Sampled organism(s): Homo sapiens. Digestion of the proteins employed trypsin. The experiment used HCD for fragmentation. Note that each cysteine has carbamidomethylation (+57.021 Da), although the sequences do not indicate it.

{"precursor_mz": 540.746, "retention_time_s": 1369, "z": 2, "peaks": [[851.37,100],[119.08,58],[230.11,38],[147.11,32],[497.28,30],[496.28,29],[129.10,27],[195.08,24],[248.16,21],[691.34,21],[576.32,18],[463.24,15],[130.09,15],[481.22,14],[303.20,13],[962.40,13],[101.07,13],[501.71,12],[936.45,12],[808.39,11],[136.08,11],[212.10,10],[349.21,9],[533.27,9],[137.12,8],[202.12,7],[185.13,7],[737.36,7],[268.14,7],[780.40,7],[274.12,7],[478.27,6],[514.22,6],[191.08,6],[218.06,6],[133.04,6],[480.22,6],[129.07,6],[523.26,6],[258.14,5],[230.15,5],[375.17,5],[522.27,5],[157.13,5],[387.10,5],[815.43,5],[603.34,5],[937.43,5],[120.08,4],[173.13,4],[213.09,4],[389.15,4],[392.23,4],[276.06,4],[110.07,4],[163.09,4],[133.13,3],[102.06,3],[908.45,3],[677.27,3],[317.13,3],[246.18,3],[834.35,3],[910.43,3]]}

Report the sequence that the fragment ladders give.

A precursor at m/z 540.746 with charge 2+ means a neutral mass of 1079.477 Da.

y series | from C-terminus | start H2O + H+ (19.018):
y1 147.11: +128.09 = K
y2 246.18: +99.07 = V
y3 303.20: +57.02 = G
y4 463.24: +160.04 = C(+57.02)
y5 576.32: +113.08 = L/I
y6 691.34: +115.02 = D
y7 851.37: +160.03 = C(+57.02)
Intact peptide (MH+) less the final y ion: 229.11 = possibly Q + T (order not shown)

That gives {229.11}CDLCGVK; these steps do not settle the rest. Any L could be I.

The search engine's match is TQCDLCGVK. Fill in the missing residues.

TQ accounts for the 229.11 gap (calc. 229.106).
The peptide's calculated mass is 1079.474 Da.

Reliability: 99%
Ions assigned:
- immonium Q, 101.07
- y(1)-H2O, 129.10
- y(1)-NH3, 130.09
- immonium C(cam), 133.04
- y(1), 147.11
- a(2), 202.12
- b(2)-H2O, 212.10
- b(2)-NH3, 213.09
- internal-CG, 218.06
- b(2), 230.11
- y(2), 246.18
- internal-CD, 276.06
- y(3), 303.20
- internal-CGV, 317.13
- internal-CDL, 389.15
- y(4), 463.24
- y(8)-H2O^2, 481.22
- y(5), 576.32
- y(6), 691.34
- y(7)-NH3, 834.35
- y(7), 851.37
- y(8)-NH3, 962.40